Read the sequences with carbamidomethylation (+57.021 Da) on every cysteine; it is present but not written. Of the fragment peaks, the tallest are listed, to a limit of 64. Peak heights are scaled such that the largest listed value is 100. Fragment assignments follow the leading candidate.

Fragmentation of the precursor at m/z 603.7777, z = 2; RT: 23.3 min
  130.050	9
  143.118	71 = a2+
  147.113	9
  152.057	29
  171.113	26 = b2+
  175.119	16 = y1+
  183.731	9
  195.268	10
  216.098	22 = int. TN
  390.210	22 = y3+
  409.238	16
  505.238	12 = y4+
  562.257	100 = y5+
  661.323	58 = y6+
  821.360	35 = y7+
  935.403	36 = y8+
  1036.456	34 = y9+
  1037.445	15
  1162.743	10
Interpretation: GITNCVGDNTR [0.99]
PTMs: only the fixed ones
Molecular formula: C46H79N17O19S
Calculated monoisotopic mass: 1205.5459 Da
Precursor error: -4.2 ppm
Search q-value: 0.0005
From protein: DNA, SC005 (AO090005001484, Q2UPW2)
Taxon: Aspergillus oryzae
Observed mass: 1205.541 Da
Peptide ends: one end was not made by the enzyme

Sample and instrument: Species listed for the study: Lathyrus oleraceus and Aspergillus oryzae RIB40. Sample details: material: aqueous extract of colonized pea; time: 7 days; medium: whole yellow pea (solid-state fermentation). Proteins were cut into peptides with trypsin. Source instrument: Orbitrap Exploris 480.